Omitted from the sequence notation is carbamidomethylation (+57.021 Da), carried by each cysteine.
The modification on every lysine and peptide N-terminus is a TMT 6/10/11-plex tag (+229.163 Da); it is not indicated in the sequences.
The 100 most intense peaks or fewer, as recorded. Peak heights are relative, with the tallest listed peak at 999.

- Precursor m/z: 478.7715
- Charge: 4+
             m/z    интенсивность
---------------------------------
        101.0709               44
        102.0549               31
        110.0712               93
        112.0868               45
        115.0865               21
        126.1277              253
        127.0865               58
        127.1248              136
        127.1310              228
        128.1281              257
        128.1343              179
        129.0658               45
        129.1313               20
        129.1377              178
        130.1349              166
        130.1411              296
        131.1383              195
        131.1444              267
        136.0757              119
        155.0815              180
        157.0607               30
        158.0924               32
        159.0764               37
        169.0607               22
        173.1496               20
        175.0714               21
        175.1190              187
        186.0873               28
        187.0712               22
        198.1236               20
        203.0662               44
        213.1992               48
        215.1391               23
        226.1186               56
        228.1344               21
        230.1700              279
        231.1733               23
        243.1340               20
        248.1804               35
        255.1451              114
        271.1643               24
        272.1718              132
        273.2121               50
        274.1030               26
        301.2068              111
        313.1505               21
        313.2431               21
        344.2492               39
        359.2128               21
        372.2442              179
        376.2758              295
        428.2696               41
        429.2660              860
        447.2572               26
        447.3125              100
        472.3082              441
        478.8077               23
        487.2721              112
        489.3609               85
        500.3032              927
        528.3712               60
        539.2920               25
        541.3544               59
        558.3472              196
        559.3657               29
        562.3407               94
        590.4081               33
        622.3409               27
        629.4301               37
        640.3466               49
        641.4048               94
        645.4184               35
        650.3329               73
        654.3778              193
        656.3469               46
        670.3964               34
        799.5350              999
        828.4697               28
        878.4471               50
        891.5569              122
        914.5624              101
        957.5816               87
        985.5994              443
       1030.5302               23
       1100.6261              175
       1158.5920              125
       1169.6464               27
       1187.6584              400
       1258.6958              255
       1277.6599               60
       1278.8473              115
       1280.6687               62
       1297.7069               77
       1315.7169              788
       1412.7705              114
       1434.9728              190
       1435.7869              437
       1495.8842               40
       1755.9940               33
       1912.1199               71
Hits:
#1 AAGAPGASDADGLKPR - near certain
Modifications: only the fixed ones | Formula: C76[13C]8H140N22[15N]2O26 | Calculated mass: 1911.0580 Da | Explained intensity: 74% | Bonds covered: 14 of 15 | Taxon: Homo sapiens | Residues whose order the peaks leave open: G12-L13
Fragment ions: {"175.1190": "y1", "272.1718": "y2", "629.4301": "y3", "799.5350": "y5", "914.5624": "y6", "985.5994": "y7", "1100.6261": "y8", "1187.6584": "y9", "1258.6958": "y10", "1315.7169": "y11", "1412.7705": "y12", "301.2068": "b1", "372.2442": "b2", "429.2660": "b3", "500.3032": "b4", "654.3778": "b6", "158.0924": "y1-17", "255.1451": "y2-17", "1169.6464": "y9-18", "1297.7069": "y11-18", "273.2121": "a1", "344.2492": "a2", "472.3082": "a4", "101.0709": "int AG-28", "127.0865": "int PG-28", "129.0658": "int AG", "155.0815": "int PG", "159.0764": "int AS", "175.0714": "int SD-28", "187.0712": "int DA", "203.0662": "int SD", "226.1186": "int GAP", "274.1030": "int ASD", "313.1505": "int PGAS", "528.3712": "int GLK", "112.0868": "imm. R-17", "230.1700": "intact tag", "126.1277": "tag reporter", "127.1248": "tag reporter", "127.1310": "tag reporter", "128.1281": "tag reporter", "128.1343": "tag reporter", "129.1313": "tag reporter", "129.1377": "tag reporter", "130.1349": "tag reporter", "130.1411": "tag reporter", "131.1383": "tag reporter", "131.1444": "tag reporter", "231.1733": "intact tag iso1"}

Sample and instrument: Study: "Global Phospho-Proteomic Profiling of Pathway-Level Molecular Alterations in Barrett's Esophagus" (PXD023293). The material is from Homo sapiens. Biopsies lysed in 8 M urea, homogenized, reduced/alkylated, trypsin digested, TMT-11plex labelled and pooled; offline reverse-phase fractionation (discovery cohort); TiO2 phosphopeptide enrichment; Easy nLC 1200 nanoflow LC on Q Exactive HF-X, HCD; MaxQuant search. Protein cleavage by trypsin. The mass spectrometer was Q Exactive HF-X. Where isotope peaks gave a fragment's charge, it was converted to its singly charged m/z.